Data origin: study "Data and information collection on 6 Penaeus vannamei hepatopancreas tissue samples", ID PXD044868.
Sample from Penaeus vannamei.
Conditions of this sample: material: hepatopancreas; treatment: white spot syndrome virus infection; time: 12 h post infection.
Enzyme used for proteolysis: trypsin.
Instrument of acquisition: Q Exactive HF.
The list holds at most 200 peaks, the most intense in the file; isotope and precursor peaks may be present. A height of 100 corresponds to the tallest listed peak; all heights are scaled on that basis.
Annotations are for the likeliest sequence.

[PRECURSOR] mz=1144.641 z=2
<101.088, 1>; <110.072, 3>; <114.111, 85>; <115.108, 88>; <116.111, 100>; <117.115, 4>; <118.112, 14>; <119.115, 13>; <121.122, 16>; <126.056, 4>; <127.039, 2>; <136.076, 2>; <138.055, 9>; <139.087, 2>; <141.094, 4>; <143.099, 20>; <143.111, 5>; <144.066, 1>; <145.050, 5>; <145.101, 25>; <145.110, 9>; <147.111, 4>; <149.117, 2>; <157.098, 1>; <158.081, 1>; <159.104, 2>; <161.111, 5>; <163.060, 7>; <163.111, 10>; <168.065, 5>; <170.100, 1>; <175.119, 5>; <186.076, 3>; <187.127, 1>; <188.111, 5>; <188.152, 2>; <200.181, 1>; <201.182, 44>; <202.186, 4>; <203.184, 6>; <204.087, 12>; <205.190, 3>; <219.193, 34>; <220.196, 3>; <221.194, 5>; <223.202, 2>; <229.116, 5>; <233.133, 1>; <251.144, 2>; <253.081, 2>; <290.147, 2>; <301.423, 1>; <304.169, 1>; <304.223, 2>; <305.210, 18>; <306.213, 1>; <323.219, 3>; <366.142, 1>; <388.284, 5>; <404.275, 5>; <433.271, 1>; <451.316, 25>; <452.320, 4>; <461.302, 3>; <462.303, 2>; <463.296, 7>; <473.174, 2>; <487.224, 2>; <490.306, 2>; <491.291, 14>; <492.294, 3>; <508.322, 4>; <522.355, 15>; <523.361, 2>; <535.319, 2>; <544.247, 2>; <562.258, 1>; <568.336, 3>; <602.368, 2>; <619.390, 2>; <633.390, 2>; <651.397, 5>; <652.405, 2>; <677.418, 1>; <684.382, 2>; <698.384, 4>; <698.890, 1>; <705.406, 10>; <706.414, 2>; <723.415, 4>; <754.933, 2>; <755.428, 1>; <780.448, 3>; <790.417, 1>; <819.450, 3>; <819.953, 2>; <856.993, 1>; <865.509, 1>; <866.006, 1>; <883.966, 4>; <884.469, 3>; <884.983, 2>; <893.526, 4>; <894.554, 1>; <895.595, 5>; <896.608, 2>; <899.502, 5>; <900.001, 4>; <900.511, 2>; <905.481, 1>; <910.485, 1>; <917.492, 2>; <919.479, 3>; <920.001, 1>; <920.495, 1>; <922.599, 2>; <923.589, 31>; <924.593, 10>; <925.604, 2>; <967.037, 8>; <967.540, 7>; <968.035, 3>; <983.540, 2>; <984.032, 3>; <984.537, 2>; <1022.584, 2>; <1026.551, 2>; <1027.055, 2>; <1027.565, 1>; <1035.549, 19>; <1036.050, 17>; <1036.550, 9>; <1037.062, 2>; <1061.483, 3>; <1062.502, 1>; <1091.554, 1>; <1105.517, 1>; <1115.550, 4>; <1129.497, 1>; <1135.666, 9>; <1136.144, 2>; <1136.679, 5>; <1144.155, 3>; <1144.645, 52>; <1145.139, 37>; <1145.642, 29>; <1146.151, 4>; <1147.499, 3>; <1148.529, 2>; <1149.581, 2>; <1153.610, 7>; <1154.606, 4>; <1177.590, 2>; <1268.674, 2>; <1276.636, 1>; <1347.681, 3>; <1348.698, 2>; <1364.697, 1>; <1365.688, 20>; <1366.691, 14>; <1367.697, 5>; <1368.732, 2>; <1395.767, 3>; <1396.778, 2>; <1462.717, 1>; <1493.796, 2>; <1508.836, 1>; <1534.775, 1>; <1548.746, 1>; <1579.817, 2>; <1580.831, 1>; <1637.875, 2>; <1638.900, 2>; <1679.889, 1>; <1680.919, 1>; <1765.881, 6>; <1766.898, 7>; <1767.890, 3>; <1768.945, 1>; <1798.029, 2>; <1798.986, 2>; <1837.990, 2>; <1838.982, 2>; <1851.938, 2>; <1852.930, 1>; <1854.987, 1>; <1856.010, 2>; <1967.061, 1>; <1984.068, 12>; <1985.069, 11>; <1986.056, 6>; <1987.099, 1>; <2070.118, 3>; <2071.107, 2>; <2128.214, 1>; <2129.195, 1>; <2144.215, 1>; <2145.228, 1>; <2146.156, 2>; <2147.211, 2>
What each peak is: 451.32 -> y1 | 522.36 -> y2 | 651.40 -> y3 | 780.45 -> y4 | 893.53 -> y5 | 1022.58 -> y6 | 1153.61 -> y7 | 1365.69 -> y9 | 899.50 -> y10^2 | 491.29 -> b1 | 923.59 -> b2 | 1135.67 -> b4 | 1395.77 -> b6 | 698.38 -> b6^2 | 1508.84 -> b7 | 754.93 -> b7^2 | 1637.88 -> b8 | 819.45 -> b8^2 | 1766.90 -> b9 | 883.97 -> b9^2 | 1837.99 -> b10 | 919.48 -> b10^2 | 633.39 -> y3-18 | 1347.68 -> y9-18 | 910.49 -> b10-18^2 | 463.30 -> a1 | 895.60 -> a2 | 1136.14 -> prec-17^2 | 1144.65 -> prec^2 | 473.17 -> int(PDME) | 305.21 -> cleaved tag | 114.11 -> reporter ion | 115.11 -> reporter ion | 116.11 -> reporter ion | 117.12 -> reporter ion | 118.11 -> reporter ion | 119.12 -> reporter ion | 121.12 -> reporter ion | 306.21 -> cleaved tag 13C | 452.32 -> y1 13C | 492.29 -> b1 13C | 523.36 -> y2 13C | 652.41 -> y3 13C | 698.89 -> b6^2 13C | 755.43 -> b7^2 13C | 819.95 -> b8^2 13C | 884.47 -> b9^2 13C | 900.00 -> y10^2 13C | 900.51 -> y10^2 13C2 | 924.59 -> b2 13C | 925.60 -> b2 13C2 | 1136.68 -> b4 13C | 1145.14 -> prec^2 13C | 1145.64 -> prec^2 13C2 | 1146.15 -> prec^2 13C3 | 1154.61 -> y7 13C | 1366.69 -> y9 13C | 1367.70 -> y9 13C2 | 1396.78 -> b6 13C | 1767.89 -> b9 13C | 1838.98 -> b10 13C
Top hit: (itraq8)-WK(itraq8)PDMELEEAK(itraq8)
Estimated confidence: 99%
Matched intensity: 57%
Source protein: Proteasome subunit beta (C7M84_022251, A0A3R7MJS2)
Location: 150-160
Organism: Penaeus vannamei
Order taken from the database: P3-D4